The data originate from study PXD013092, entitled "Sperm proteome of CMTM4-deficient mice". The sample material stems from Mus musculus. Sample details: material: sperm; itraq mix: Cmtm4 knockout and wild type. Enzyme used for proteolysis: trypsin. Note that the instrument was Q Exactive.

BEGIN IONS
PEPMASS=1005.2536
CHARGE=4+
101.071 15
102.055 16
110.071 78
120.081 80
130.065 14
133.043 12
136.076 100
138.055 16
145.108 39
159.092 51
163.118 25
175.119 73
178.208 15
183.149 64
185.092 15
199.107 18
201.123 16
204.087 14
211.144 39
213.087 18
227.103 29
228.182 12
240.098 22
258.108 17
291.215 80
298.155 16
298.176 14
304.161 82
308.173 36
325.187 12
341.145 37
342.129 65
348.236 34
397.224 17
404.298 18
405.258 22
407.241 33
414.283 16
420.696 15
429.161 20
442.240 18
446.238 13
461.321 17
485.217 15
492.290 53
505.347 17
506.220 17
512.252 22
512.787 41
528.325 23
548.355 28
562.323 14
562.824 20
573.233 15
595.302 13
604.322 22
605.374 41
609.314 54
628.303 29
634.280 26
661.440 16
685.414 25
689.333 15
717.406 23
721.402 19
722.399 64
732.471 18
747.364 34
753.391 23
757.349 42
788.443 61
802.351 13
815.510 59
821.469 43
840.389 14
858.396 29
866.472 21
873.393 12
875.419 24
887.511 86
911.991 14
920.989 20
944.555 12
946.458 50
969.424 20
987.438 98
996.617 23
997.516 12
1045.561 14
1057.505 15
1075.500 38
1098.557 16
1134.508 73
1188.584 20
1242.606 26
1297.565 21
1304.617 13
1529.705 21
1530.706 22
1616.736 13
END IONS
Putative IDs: {"(itraq4)-EHSLIK(itraq4)PYQGVGSSSMPLWDFQGSTMLTSQYVR": "90%"}
PTMs: an iTRAQ 4-plex tag on the N-terminus and an iTRAQ 4-plex tag on K6
Formula: C174[13C]6H277N45[15N]2O53S2
Bond coverage: 9 of 32
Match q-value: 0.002
Precursor neutral mass: 4016.985 Da
Fragment annotation: Q immonium 101.071 | E immonium 102.055 | H immonium 110.071 | F immonium 120.081 | Y immonium 136.076 | whole tag 145.108 | W immonium 159.092 | y_1 175.119 | b_13(3+) 562.323 | b_10(2+) 721.402 | y_6 753.391 | y_7 866.472 | b_15-18(2+) 920.989 | b_6 996.617 | y_8 997.516 | y_9 1098.557 | y_11 1242.606